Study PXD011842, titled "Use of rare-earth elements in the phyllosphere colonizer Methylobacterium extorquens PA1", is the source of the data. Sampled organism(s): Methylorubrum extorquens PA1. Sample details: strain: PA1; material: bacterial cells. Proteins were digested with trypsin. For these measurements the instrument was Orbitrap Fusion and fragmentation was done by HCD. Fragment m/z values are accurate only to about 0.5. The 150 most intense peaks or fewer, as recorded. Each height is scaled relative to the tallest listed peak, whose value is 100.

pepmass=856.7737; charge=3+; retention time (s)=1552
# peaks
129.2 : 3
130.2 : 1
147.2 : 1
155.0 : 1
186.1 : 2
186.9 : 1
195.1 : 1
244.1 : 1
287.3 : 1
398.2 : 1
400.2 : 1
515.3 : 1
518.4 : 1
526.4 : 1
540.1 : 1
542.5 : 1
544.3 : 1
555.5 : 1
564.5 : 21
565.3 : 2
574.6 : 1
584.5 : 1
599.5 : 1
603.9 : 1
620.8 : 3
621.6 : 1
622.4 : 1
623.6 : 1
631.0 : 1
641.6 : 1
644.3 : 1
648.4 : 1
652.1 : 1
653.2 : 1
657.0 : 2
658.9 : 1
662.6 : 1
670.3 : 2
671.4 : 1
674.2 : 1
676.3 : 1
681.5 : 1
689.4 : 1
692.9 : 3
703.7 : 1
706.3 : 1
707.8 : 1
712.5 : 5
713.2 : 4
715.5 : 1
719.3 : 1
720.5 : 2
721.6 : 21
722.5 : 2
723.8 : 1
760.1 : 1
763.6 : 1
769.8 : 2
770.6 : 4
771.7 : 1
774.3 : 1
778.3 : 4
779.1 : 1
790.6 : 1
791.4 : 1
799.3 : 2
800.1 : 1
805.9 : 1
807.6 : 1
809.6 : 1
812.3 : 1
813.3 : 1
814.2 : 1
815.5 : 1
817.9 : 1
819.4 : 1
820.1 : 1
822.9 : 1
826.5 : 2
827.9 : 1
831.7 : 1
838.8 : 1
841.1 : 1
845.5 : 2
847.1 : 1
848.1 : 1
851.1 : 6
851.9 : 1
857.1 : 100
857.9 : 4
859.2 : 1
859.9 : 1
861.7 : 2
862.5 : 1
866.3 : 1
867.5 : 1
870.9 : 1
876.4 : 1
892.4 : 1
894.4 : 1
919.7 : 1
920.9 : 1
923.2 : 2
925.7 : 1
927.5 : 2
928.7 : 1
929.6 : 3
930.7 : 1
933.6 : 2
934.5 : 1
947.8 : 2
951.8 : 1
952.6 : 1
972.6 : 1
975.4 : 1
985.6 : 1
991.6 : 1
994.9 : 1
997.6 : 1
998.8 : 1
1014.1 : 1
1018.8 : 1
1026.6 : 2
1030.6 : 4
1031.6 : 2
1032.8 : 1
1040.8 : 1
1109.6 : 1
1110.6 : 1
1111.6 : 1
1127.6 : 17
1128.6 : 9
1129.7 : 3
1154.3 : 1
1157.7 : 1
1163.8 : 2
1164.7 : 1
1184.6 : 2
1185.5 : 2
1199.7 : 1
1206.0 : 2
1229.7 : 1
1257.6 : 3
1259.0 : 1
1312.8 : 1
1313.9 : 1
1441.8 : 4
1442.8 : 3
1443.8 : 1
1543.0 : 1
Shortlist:
- RLNSAGAEQVTGKEPPGGVTSSNSPK | very strong, 99%
Calculated mass: 2567.2940 Da
Precursor mass error: +2.1 ppm
Share of listed intensity explained: 26%
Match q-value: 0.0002
Precursor neutral mass: 2567.299 Da
Order not fixed by the main ion series: R1-A5, E8-Q9, T11-G12, E14-P15, T20-S24
Assignments:
y15^2+ or b14^2+: 721.6
b11^2+ or y12^2+: 564.5
y12 or b11: 1127.6
precursor-H2O^3+: 851.1
y11: 1030.6
y14^2+: 692.9
b10: 1026.6
b12: 1184.6
b9: 927.5
y7: 720.5
y11 isotope: 1031.6
b12 isotope: 1185.5
b7: 670.3
y10: 933.6
y8: 819.4
y10 isotope: 934.5
b13: 1312.8
y2: 244.1
y1: 147.2
y20^2+: 985.6
b7 isotope: 671.4
y21^2+: 1014.1